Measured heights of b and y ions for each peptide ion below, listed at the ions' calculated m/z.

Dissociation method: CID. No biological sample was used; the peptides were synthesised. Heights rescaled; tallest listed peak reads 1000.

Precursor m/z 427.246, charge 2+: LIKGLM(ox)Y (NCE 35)
Mz = 182.0812; I = 250; annotation = y1
Mz = 227.1754; I = 260; annotation = b2
Mz = 314.1622; I = 20; annotation = y5²⁺
Mz = 329.1166; I = 80; annotation = y2
Mz = 336.7093; I = 170; annotation = b6²⁺
Mz = 355.2704; I = 20; annotation = b3
Mz = 370.7042; I = 100; annotation = y6²⁺
Mz = 412.2918; I = 30; annotation = b4
Mz = 499.2221; I = 60; annotation = y4
Mz = 525.3759; I = 70; annotation = b5
Mz = 627.3171; I = 1000; annotation = y5
Mz = 672.4113; I = 480; annotation = b6
Mz = 740.4011; I = 70; annotation = y6

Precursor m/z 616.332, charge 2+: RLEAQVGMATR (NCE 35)
Mz = 175.1190; I = 33; annotation = y1
Mz = 270.1924; I = 100; annotation = b2
Mz = 347.2037; I = 67; annotation = y3
Mz = 377.7140; I = 67; annotation = b7²⁺
Mz = 381.7000; I = 67; annotation = y7²⁺
Mz = 399.2350; I = 300; annotation = b3
Mz = 443.2342; I = 67; annotation = b8²⁺
Mz = 470.2722; I = 233; annotation = b4
Mz = 478.2442; I = 33; annotation = y4
Mz = 529.2766; I = 67; annotation = b10²⁺
Mz = 535.2657; I = 133; annotation = y5
Mz = 598.3307; I = 1000; annotation = b5
Mz = 634.3341; I = 100; annotation = y6
Mz = 697.3992; I = 200; annotation = b6
Mz = 754.4206; I = 267; annotation = b7
Mz = 762.3927; I = 67; annotation = y7
Mz = 833.4298; I = 667; annotation = y8
Mz = 885.4611; I = 333; annotation = b8
Mz = 956.4982; I = 300; annotation = b9
Mz = 962.4724; I = 233; annotation = y9
Mz = 1057.5459; I = 367; annotation = b10
Mz = 1075.5564; I = 400; annotation = y10

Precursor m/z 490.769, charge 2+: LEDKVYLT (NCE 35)
Mz = 233.1496; I = 96; annotation = y2
Mz = 243.1339; I = 423; annotation = b2
Mz = 243.6316; I = 77; annotation = b4²⁺
Mz = 358.1609; I = 58; annotation = b3
Mz = 374.6974; I = 38; annotation = b6²⁺
Mz = 396.2129; I = 58; annotation = y3
Mz = 431.2395; I = 385; annotation = b7²⁺
Mz = 585.3243; I = 115; annotation = b5
Mz = 623.3763; I = 77; annotation = y5
Mz = 738.4033; I = 1000; annotation = y6
Mz = 748.3876; I = 289; annotation = b6
Mz = 861.4716; I = 923; annotation = b7
Mz = 867.4458; I = 96; annotation = y7

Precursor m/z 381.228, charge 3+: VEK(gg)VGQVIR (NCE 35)
Mz = 175.1190; I = 70; annotation = y1
Mz = 194.1394; I = 40; annotation = y3²⁺
Mz = 229.1183; I = 220; annotation = b2
Mz = 236.1317; I = 20; annotation = b3²⁺
Mz = 258.1686; I = 50; annotation = y4²⁺
Mz = 285.6659; I = 130; annotation = b4²⁺
Mz = 286.6794; I = 150; annotation = y5²⁺
Mz = 288.2030; I = 340; annotation = y2
Mz = 314.1767; I = 100; annotation = b5²⁺
Mz = 336.2136; I = 50; annotation = y6²⁺
Mz = 387.2714; I = 430; annotation = y3
Mz = 427.7402; I = 100; annotation = b7²⁺
Mz = 457.2825; I = 1000; annotation = y7²⁺
Mz = 471.2562; I = 60; annotation = b3
Mz = 484.2822; I = 20; annotation = b8²⁺
Mz = 515.3300; I = 130; annotation = y4
Mz = 521.8038; I = 160; annotation = y8²⁺
Mz = 570.3246; I = 150; annotation = b4
Mz = 572.3515; I = 170; annotation = y5
Mz = 627.3461; I = 50; annotation = b5
Mz = 671.4199; I = 10; annotation = y6
Mz = 755.4046; I = 50; annotation = b6

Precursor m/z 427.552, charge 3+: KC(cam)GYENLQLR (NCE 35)
Mz = 175.1190; I = 90; annotation = y1
Mz = 208.6344; I = 30; annotation = y3²⁺
Mz = 255.1125; I = 50; annotation = b4²⁺
Mz = 265.1765; I = 70; annotation = y4²⁺
Mz = 288.2030; I = 480; annotation = y2
Mz = 289.1329; I = 80; annotation = b2
Mz = 319.6338; I = 160; annotation = b5²⁺
Mz = 322.1979; I = 100; annotation = y5²⁺
Mz = 346.1544; I = 20; annotation = b3
Mz = 376.6552; I = 160; annotation = b6²⁺
Mz = 386.7192; I = 20; annotation = y6²⁺
Mz = 416.2616; I = 1000; annotation = y3
Mz = 433.1973; I = 360; annotation = b7²⁺
Mz = 468.2509; I = 20; annotation = y7²⁺
Mz = 497.2266; I = 140; annotation = b8²⁺
Mz = 509.2177; I = 130; annotation = b4
Mz = 529.3456; I = 130; annotation = y4
Mz = 553.7686; I = 30; annotation = b9²⁺
Mz = 576.7770; I = 10; annotation = y9²⁺
Mz = 638.2603; I = 110; annotation = b5
Mz = 643.3886; I = 90; annotation = y5
Mz = 752.3032; I = 140; annotation = b6
Mz = 865.3873; I = 40; annotation = b7

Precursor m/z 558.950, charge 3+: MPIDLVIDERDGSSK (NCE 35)
Mz = 229.1005; I = 10; annotation = b2
Mz = 325.1668; I = 10; annotation = y6²⁺
Mz = 342.1846; I = 40; annotation = b3
Mz = 378.1983; I = 30; annotation = y4
Mz = 389.6881; I = 300; annotation = y7²⁺
Mz = 447.2016; I = 10; annotation = y8²⁺
Mz = 457.2115; I = 20; annotation = b4
Mz = 503.7436; I = 30; annotation = y9²⁺
Mz = 553.2778; I = 30; annotation = y10²⁺
Mz = 609.8199; I = 80; annotation = y11²⁺
Mz = 649.3264; I = 30; annotation = y6
Mz = 667.3333; I = 200; annotation = y12²⁺
Mz = 669.3640; I = 20; annotation = b6
Mz = 723.8754; I = 290; annotation = y13²⁺
Mz = 764.8692; I = 10; annotation = b14²⁺
Mz = 772.4017; I = 1000; annotation = y14²⁺
Mz = 778.3690; I = 10; annotation = y7
Mz = 897.4750; I = 90; annotation = b8

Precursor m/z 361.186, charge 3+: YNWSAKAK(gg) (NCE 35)
Mz = 131.0815; I = 10; annotation = y1²⁺
Mz = 166.6001; I = 10; annotation = y2²⁺
Mz = 230.6475; I = 20; annotation = y3²⁺
Mz = 261.1557; I = 180; annotation = y1
Mz = 266.1661; I = 40; annotation = y4²⁺
Mz = 278.1135; I = 470; annotation = b2
Mz = 309.6821; I = 160; annotation = y5²⁺
Mz = 332.1928; I = 90; annotation = y2
Mz = 375.6821; I = 20; annotation = b6²⁺
Mz = 402.7218; I = 1000; annotation = y6²⁺
Mz = 411.2007; I = 30; annotation = b7²⁺
Mz = 459.7432; I = 140; annotation = y7²⁺
Mz = 460.2878; I = 150; annotation = y3
Mz = 464.1928; I = 50; annotation = b3
Mz = 531.3250; I = 120; annotation = y4
Mz = 551.2249; I = 20; annotation = b4
Mz = 618.3569; I = 160; annotation = y5
Mz = 622.2620; I = 20; annotation = b5

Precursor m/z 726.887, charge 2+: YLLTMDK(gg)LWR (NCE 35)
Mz = 277.1547; I = 340; annotation = b2
Mz = 361.1983; I = 450; annotation = y2
Mz = 390.2387; I = 110; annotation = b3
Mz = 474.2823; I = 250; annotation = y3
Mz = 481.7475; I = 110; annotation = y6²⁺
Mz = 490.2495; I = 30; annotation = b7²⁺
Mz = 491.2864; I = 140; annotation = b4
Mz = 532.2713; I = 170; annotation = y7²⁺
Mz = 546.7916; I = 10; annotation = b8²⁺
Mz = 588.8134; I = 1000; annotation = y8²⁺
Mz = 622.3269; I = 60; annotation = b5
Mz = 639.8312; I = 20; annotation = b9²⁺
Mz = 645.3553; I = 70; annotation = y9²⁺
Mz = 716.4202; I = 230; annotation = y4
Mz = 737.3538; I = 50; annotation = b6
Mz = 831.4471; I = 530; annotation = y5
Mz = 962.4877; I = 510; annotation = y6
Mz = 979.4917; I = 140; annotation = b7
Mz = 1063.5353; I = 850; annotation = y7
Mz = 1092.5758; I = 320; annotation = b8
Mz = 1176.6194; I = 400; annotation = y8
Mz = 1278.6552; I = 230; annotation = b9

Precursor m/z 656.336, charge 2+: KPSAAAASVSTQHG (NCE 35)
Mz = 213.0982; I = 100; annotation = y2
Mz = 226.1550; I = 80; annotation = b2
Mz = 299.1714; I = 40; annotation = b7²⁺
Mz = 313.1870; I = 10; annotation = b3
Mz = 341.1568; I = 20; annotation = y3
Mz = 384.2242; I = 100; annotation = b4
Mz = 442.2045; I = 20; annotation = y4
Mz = 455.2613; I = 90; annotation = b5
Mz = 464.7278; I = 30; annotation = y10²⁺
Mz = 486.2614; I = 20; annotation = b11²⁺
Mz = 500.2463; I = 30; annotation = y11²⁺
Mz = 526.2984; I = 100; annotation = b6
Mz = 529.2365; I = 230; annotation = y5
Mz = 550.2908; I = 20; annotation = b12²⁺
Mz = 592.2888; I = 460; annotation = y13²⁺
Mz = 597.3355; I = 170; annotation = b7
Mz = 618.8202; I = 1000; annotation = b13²⁺
Mz = 628.3049; I = 220; annotation = y6
Mz = 684.3675; I = 60; annotation = b8
Mz = 715.3369; I = 290; annotation = y7
Mz = 783.4359; I = 120; annotation = b9
Mz = 786.3741; I = 220; annotation = y8
Mz = 857.4112; I = 230; annotation = y9
Mz = 870.4680; I = 100; annotation = b10
Mz = 928.4483; I = 140; annotation = y10
Mz = 971.5156; I = 90; annotation = b11
Mz = 999.4854; I = 90; annotation = y11
Mz = 1086.5175; I = 290; annotation = y12
Mz = 1099.5742; I = 620; annotation = b12
Mz = 1183.5702; I = 200; annotation = y13

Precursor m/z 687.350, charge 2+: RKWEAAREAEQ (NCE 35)
Mz = 285.2033; I = 156; annotation = b2
Mz = 336.1848; I = 62; annotation = b5²⁺
Mz = 471.2827; I = 31; annotation = b3
Mz = 514.2752; I = 406; annotation = b8²⁺
Mz = 545.2516; I = 94; annotation = y9²⁺
Mz = 549.7938; I = 125; annotation = b9²⁺
Mz = 600.3253; I = 219; annotation = b4
Mz = 609.2991; I = 312; annotation = y10²⁺
Mz = 614.3151; I = 1000; annotation = b10²⁺
Mz = 632.2998; I = 281; annotation = y5
Mz = 671.3624; I = 719; annotation = b5
Mz = 703.3369; I = 125; annotation = y6
Mz = 742.3995; I = 62; annotation = b6
Mz = 774.3741; I = 188; annotation = y7
Mz = 903.4166; I = 156; annotation = y8
Mz = 1027.5432; I = 62; annotation = b8
Mz = 1089.4960; I = 938; annotation = y9
Mz = 1217.5909; I = 156; annotation = y10

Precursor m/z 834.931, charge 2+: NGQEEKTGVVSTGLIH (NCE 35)
Mz = 269.1608; I = 110; annotation = y2
Mz = 300.1302; I = 50; annotation = b3
Mz = 382.2449; I = 30; annotation = y3
Mz = 413.2451; I = 20; annotation = y8²⁺
Mz = 422.6934; I = 10; annotation = b8²⁺
Mz = 429.1729; I = 90; annotation = b4
Mz = 439.2664; I = 120; annotation = y4
Mz = 472.2276; I = 80; annotation = b9²⁺
Mz = 492.2797; I = 20; annotation = y10²⁺
Mz = 521.7618; I = 20; annotation = b10²⁺
Mz = 540.3140; I = 180; annotation = y5
Mz = 556.3271; I = 40; annotation = y11²⁺
Mz = 558.2155; I = 130; annotation = b5
Mz = 565.2778; I = 20; annotation = b11²⁺
Mz = 615.8017; I = 50; annotation = b12²⁺
Mz = 620.8484; I = 70; annotation = y12²⁺
Mz = 627.3461; I = 600; annotation = y6
Mz = 644.3124; I = 180; annotation = b13²⁺
Mz = 685.3698; I = 60; annotation = y13²⁺
Mz = 686.3104; I = 170; annotation = b6
Mz = 700.8544; I = 170; annotation = b14²⁺
Mz = 726.4145; I = 500; annotation = y7
Mz = 749.3990; I = 100; annotation = y14²⁺
Mz = 757.3965; I = 570; annotation = b15²⁺
Mz = 777.9097; I = 380; annotation = y15²⁺
Mz = 787.3581; I = 250; annotation = b7
Mz = 825.4828; I = 420; annotation = y8
Mz = 844.3795; I = 60; annotation = b8
Mz = 882.5043; I = 440; annotation = y9
Mz = 943.4479; I = 330; annotation = b9
Mz = 983.5520; I = 590; annotation = y10
Mz = 1042.5164; I = 460; annotation = b10
Mz = 1111.6470; I = 380; annotation = y11
Mz = 1129.5483; I = 130; annotation = b11
Mz = 1230.5961; I = 90; annotation = b12
Mz = 1240.6896; I = 230; annotation = y12
Mz = 1287.6176; I = 140; annotation = b13
Mz = 1369.7322; I = 150; annotation = y13
Mz = 1400.7015; I = 370; annotation = b14
Mz = 1497.7908; I = 70; annotation = y14
Mz = 1513.7856; I = 1000; annotation = b15

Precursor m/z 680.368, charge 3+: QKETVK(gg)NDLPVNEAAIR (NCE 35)
Mz = 244.1292; I = 10; annotation = b4²⁺
Mz = 288.2030; I = 20; annotation = y2
Mz = 337.1850; I = 10; annotation = y6²⁺
Mz = 359.2401; I = 30; annotation = y3
Mz = 386.2034; I = 20; annotation = b3
Mz = 414.7323; I = 20; annotation = b6²⁺
Mz = 430.2773; I = 110; annotation = y4
Mz = 435.2456; I = 680; annotation = y8²⁺
Mz = 471.7538; I = 30; annotation = b7²⁺
Mz = 487.2511; I = 10; annotation = b4
Mz = 491.7876; I = 140; annotation = y9²⁺
Mz = 529.2673; I = 50; annotation = b8²⁺
Mz = 549.3011; I = 10; annotation = y10²⁺
Mz = 559.3198; I = 110; annotation = y5
Mz = 586.3195; I = 320; annotation = b5
Mz = 606.3226; I = 60; annotation = y11²⁺
Mz = 634.3357; I = 20; annotation = b10²⁺
Mz = 673.3628; I = 180; annotation = y6
Mz = 683.8699; I = 20; annotation = b11²⁺
Mz = 727.3915; I = 140; annotation = y12²⁺
Mz = 740.8914; I = 20; annotation = b12²⁺
Mz = 772.4312; I = 70; annotation = y7
Mz = 776.9257; I = 30; annotation = y13²⁺
Mz = 805.4127; I = 30; annotation = b13²⁺
Mz = 827.4496; I = 50; annotation = y14²⁺
Mz = 828.4574; I = 30; annotation = b6
Mz = 840.9312; I = 20; annotation = b14²⁺
Mz = 869.4839; I = 1000; annotation = y8
Mz = 876.4498; I = 20; annotation = b15²⁺
Mz = 891.9709; I = 90; annotation = y15²⁺
Mz = 932.9918; I = 30; annotation = b16²⁺
Mz = 956.0184; I = 20; annotation = y16²⁺
Mz = 982.5680; I = 140; annotation = y9
Mz = 1057.5272; I = 20; annotation = b8
Mz = 1097.5950; I = 30; annotation = y10
Mz = 1170.6113; I = 50; annotation = b9
Mz = 1211.6378; I = 10; annotation = y11

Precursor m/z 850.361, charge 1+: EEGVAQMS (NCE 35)
Mz = 365.1489; I = 50; annotation = y3
Mz = 415.1823; I = 20; annotation = b4
Mz = 436.1860; I = 90; annotation = y4
Mz = 486.2195; I = 20; annotation = b5
Mz = 535.2545; I = 20; annotation = y5
Mz = 592.2759; I = 70; annotation = y6
Mz = 614.2780; I = 320; annotation = b6
Mz = 721.3185; I = 20; annotation = y7
Mz = 745.3185; I = 1000; annotation = b7